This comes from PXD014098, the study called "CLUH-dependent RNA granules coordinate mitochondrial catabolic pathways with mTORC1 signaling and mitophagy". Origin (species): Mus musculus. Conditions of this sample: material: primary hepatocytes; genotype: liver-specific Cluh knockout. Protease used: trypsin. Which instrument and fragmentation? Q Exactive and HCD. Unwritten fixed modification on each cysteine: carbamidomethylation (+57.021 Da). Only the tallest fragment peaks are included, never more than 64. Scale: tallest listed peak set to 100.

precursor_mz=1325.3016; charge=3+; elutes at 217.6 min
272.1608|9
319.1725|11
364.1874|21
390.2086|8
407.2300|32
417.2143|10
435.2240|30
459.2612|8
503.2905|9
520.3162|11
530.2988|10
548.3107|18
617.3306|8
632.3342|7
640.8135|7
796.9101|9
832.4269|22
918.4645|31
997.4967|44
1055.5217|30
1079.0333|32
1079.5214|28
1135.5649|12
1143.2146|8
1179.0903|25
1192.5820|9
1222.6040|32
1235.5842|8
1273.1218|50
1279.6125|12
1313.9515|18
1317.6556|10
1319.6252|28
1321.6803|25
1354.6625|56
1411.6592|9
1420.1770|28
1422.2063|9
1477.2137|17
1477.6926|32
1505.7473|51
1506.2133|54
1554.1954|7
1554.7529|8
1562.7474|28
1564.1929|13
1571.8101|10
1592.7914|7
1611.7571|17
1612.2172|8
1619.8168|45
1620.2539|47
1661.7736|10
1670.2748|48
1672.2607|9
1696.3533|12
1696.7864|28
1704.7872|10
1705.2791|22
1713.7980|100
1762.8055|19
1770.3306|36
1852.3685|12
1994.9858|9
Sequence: ASLYLSTNNGNMYTSSLYGCLASLLSHHSAQELAGSR
Probability: 0.99
Formula: C169H265N49O58S2 | Calculated monoisotopic mass: 3972.8734 Da | Precursor error: +2.4 ppm | From protein: Hydroxymethylglutaryl-CoA synthase, mitochondrial (Hmgcs2, P54869) | Location: 370-406 | Measured neutral mass: 3972.883 Da | Residues the ladder does not order: A1-L3, T7-N8, N9-G10, G19-L21, S23-L25, S29-Q31, G35-R37
Annotation:
- y32++, 1713.7980
- y25++, 1354.6625
- y24++, 1273.1218
- y31++, 1670.2748
- y19++, 997.4967
- y33++, 1770.3306
- y23++, 1222.6040
- y20++, 1079.0333
- a4, 407.2300
- y9, 918.4645
- y10, 1055.5217
- b4, 435.2240
- y26++, 1420.1770
- prec-NH3+++, 1319.6252
- y29++, 1562.7474
- y22++, 1179.0903
- y32-NH3++, 1705.2791
- y16++, 832.4269
- int(SLY), 364.1874
- b5, 548.3107
- y27++, 1477.2137
- y12, 1279.6125
- y21++, 1135.5649
- a5, 520.3162
- y3, 319.1725
- b5-H2O, 530.2988
- y31-NH3++, 1661.7736
- b4-H2O, 417.2143
- y5, 503.2905
- b3, 272.1608
- y15++, 796.9101
- y11, 1192.5820
- b6-H2O, 617.3306
- y4, 390.2086
- y6, 632.3342
- y29-NH3++, 1554.1954
- y15, 1592.7914